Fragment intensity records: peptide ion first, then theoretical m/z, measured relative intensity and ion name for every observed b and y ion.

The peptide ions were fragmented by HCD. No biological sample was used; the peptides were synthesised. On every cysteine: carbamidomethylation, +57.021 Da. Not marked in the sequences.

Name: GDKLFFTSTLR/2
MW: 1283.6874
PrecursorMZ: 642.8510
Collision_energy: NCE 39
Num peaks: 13
173.056 40 b2
175.119 350 y1
288.203 40 y2
301.151 80 b3
389.251 40 y3
414.235 330 b4
476.283 110 y4
561.303 40 b5
577.330 230 y5
724.399 509 y6
809.419 10 b7
871.467 999 y7
984.551 370 y8

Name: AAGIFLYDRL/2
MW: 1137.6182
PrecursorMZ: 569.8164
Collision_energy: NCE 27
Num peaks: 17
132.102 30 y1
143.081 110 b2
200.103 220 b3
288.203 40 y2
313.187 190 b4
403.230 60 y3
413.727 60 y6^2
460.255 70 b5
470.269 20 y7^2
566.293 330 y4
573.340 30 b6
679.377 350 y5
826.446 999 y6
939.530 40 y7
996.551 180 y8
1007.531 10 b9
1067.588 10 y9

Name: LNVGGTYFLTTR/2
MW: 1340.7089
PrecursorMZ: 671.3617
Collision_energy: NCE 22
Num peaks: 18
175.119 20 y1
228.134 999 b2
276.167 50 y2
327.203 290 b3
377.214 110 y3
384.224 70 b4
441.246 20 b5
490.298 70 y4
542.293 30 b6
557.798 180 y10^2
614.820 60 y11^2
637.367 110 y5
705.357 10 b7
800.430 100 y6
901.478 50 y7
958.499 110 y8
1015.521 410 y9
1114.589 210 y10

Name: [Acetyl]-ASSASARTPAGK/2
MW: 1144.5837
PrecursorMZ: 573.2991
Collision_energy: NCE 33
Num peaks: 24
147.113 250 y1
201.087 330 b2
204.134 549 y2
275.171 60 y3
288.119 240 b3
350.709 10 y7^2
359.156 100 b4
372.224 280 y4
387.691 10 b8^2
394.225 160 y8^2
429.743 270 y9^2
446.188 50 b5
473.259 500 y10^2
516.775 849 y11^2
629.373 150 y6
673.326 100 b7
700.410 310 y7
774.374 170 b8
787.442 999 y8
858.479 709 y9
942.464 240 b10
945.511 290 y10
999.485 180 b11
1032.543 120 y11